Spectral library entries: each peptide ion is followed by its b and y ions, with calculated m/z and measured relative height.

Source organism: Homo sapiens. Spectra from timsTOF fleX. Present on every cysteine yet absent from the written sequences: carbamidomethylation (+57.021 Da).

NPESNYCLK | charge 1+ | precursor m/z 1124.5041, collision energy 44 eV
mz=428.178 | i=8 | ion=b4
mz=583.291 | i=47 | ion=y4
mz=705.284 | i=19 | ion=b6
mz=784.366 | i=100 | ion=y6
mz=865.315 | i=56 | ion=b7
mz=913.408 | i=39 | ion=y7
mz=978.399 | i=18 | ion=b8
mz=1010.461 | i=41 | ion=y8

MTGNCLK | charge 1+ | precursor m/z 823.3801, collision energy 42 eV
mz=290.117 | i=77 | ion=b3
mz=404.160 | i=78 | ion=b4
mz=420.228 | i=24 | ion=y3
mz=534.270 | i=49 | ion=y4
mz=564.190 | i=83 | ion=b5
mz=677.275 | i=100 | ion=b6

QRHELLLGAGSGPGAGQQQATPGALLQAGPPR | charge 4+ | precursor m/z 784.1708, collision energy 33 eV
mz=313.174 | i=73 | ion=y6^2
mz=369.224 | i=55 | ion=y3
mz=426.246 | i=47 | ion=y4
mz=426.259 | i=85 | ion=y8^2
mz=497.283 | i=48 | ion=y5
mz=538.304 | i=81 | ion=b10^2
mz=538.814 | i=82 | ion=y11^2
mz=551.268 | i=36 | ion=b4
mz=589.338 | i=100 | ion=y12^2
mz=610.331 | i=95 | ion=b12^2
mz=625.342 | i=84 | ion=y6
mz=687.368 | i=61 | ion=b14^2
mz=722.886 | i=64 | ion=b15^2
mz=738.426 | i=47 | ion=y7
mz=751.397 | i=35 | ion=b16^2
mz=815.426 | i=43 | ion=b17^2
mz=851.510 | i=7 | ion=y8
mz=890.521 | i=35 | ion=b7
mz=943.485 | i=24 | ion=b19^2
mz=979.004 | i=67 | ion=b20^2
mz=979.568 | i=22 | ion=y10
mz=1029.527 | i=40 | ion=b21^2
mz=1030.038 | i=63 | ion=y22^2
mz=1058.548 | i=47 | ion=y23^2
mz=1075.601 | i=22 | ion=b10
mz=1076.621 | i=53 | ion=y11
mz=1142.083 | i=33 | ion=b24^2
mz=1162.633 | i=45 | ion=b11
mz=1177.669 | i=45 | ion=y12
mz=1198.625 | i=40 | ion=b25^2
mz=1219.654 | i=89 | ion=b12
mz=1248.706 | i=39 | ion=y13
mz=1356.725 | i=22 | ion=y29^2

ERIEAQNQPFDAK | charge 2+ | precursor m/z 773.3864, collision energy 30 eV
mz=577.298 | i=56 | ion=y5
mz=727.373 | i=12 | ion=b6
mz=841.416 | i=77 | ion=b7
mz=969.475 | i=36 | ion=b8
mz=1018.495 | i=81 | ion=y9
mz=1213.596 | i=87 | ion=b10
mz=1328.623 | i=100 | ion=b11

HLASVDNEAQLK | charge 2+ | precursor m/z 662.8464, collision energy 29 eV
mz=251.150 | i=100 | ion=b2
mz=409.219 | i=71 | ion=b4
mz=459.293 | i=48 | ion=y4
mz=817.405 | i=35 | ion=y7
mz=1003.505 | i=29 | ion=y9
mz=1065.496 | i=41 | ion=b10
mz=1074.543 | i=35 | ion=y10
mz=1178.580 | i=8 | ion=b11
mz=1187.627 | i=46 | ion=y11

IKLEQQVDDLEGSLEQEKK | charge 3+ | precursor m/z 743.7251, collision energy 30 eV
mz=331.179 | i=68 | ion=y5^2
mz=387.721 | i=77 | ion=y6^2
mz=420.253 | i=61 | ion=b7^2
mz=431.237 | i=100 | ion=y7^2
mz=459.748 | i=75 | ion=y8^2
mz=524.269 | i=61 | ion=y9^2
mz=532.309 | i=34 | ion=y4
mz=535.280 | i=74 | ion=b9^2
mz=580.812 | i=89 | ion=y10^2
mz=591.822 | i=77 | ion=b10^2
mz=612.372 | i=42 | ion=b5
mz=638.325 | i=62 | ion=y11^2
mz=661.352 | i=50 | ion=y5
mz=740.430 | i=39 | ion=b6
mz=745.373 | i=20 | ion=y13^2
mz=809.402 | i=56 | ion=y14^2
mz=839.499 | i=33 | ion=b7
mz=873.431 | i=76 | ion=y15^2
mz=918.489 | i=35 | ion=y8
mz=937.953 | i=42 | ion=y16^2
mz=994.495 | i=36 | ion=y17^2
mz=1042.031 | i=51 | ion=b18^2
mz=1047.532 | i=32 | ion=y9
mz=1069.552 | i=48 | ion=b9
mz=1182.636 | i=17 | ion=b10

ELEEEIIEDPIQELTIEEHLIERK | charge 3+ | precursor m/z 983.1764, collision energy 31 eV
mz=634.354 | i=71 | ion=y10^2
mz=690.896 | i=100 | ion=y11^2
mz=795.484 | i=53 | ion=y6
mz=1166.653 | i=29 | ion=y9
mz=1267.700 | i=42 | ion=y10
mz=1353.198 | i=52 | ion=y22^2
mz=1380.785 | i=45 | ion=y11